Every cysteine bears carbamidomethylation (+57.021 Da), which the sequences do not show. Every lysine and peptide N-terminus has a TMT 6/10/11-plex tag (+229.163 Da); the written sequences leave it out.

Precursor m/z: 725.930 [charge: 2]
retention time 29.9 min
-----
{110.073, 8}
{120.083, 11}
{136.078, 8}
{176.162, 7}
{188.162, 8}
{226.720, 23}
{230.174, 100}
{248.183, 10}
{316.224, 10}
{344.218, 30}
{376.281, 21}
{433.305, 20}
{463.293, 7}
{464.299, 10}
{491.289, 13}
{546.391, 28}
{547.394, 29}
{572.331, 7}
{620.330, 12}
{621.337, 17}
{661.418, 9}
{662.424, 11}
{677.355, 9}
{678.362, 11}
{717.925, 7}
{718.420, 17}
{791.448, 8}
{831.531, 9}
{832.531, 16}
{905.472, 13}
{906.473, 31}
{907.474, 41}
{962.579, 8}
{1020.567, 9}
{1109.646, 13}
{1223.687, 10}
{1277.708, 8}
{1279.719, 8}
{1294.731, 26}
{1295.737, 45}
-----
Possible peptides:
  NFEGLDLGK | 99%
Modified residues: only the fixed ones
Chemical formula: C60[13C]8H109N13[15N]2O19
Bond coverage: 8 of 8
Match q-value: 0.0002
Neutral mass: 1449.845 Da
Residues whose order the peaks leave open: none
Annotated peaks:
230.174: cleaved tag
344.218: b1
546.391: y3
376.281: y1
433.305: y2
905.472: b6
491.289: b2
620.330: b3
120.083: immonium F
316.224: a1
831.531: y6
661.418: y4
677.355: b4
463.293: a2

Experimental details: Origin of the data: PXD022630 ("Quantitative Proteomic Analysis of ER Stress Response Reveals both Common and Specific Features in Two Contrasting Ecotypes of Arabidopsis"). Sampled organism(s): Arabidopsis thaliana. The study compares the proteome response to endoplasmic reticulum stress, induced by tunicamycin, in seedlings of two Arabidopsis ecotypes (Col and Ler) differing in stress sensitivity, with a bzip28 bzip60 double mutant in the Col background as a further control. Untreated and treated seedlings were analysed in three biological replicates using TMT isobaric labelling, so each run holds a mix of conditions. Sample details: material: whole seedlings. Proteolysis: trypsin. Instrument: Q Exactive, HCD.